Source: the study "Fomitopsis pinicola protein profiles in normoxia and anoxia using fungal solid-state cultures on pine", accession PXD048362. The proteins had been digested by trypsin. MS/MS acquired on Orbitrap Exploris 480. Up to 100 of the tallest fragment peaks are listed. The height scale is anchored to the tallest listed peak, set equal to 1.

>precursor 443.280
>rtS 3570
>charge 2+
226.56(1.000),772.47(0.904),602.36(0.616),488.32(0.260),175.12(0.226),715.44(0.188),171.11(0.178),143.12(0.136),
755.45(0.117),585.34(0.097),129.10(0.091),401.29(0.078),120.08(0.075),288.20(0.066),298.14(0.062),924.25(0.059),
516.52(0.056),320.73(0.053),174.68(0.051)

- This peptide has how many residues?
  Peptide length = 8 residues.

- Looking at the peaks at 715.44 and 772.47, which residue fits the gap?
  The gap amounts to 57.03; the matching residue is glycine (G) at residue mass 57.02.

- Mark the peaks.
  m/z 143.12: a2
m/z 171.11: b2
m/z 175.12: y1
m/z 288.20: y2
m/z 401.29: y3
m/z 488.32: y4
m/z 585.34: y5-NH3
m/z 602.36: y5
m/z 715.44: y6
m/z 772.47: y7

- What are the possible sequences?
  LGLNSLIR - 99%

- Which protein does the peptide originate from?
  Glycogen debranching enzyme (FOMPIDRAFT_128035, S8FR05, Fomitopsis schrenkii), residues 581 to 588.

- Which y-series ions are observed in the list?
  y1, y2, y3, y4, y5, y6 and y7.

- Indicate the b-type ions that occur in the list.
  b2.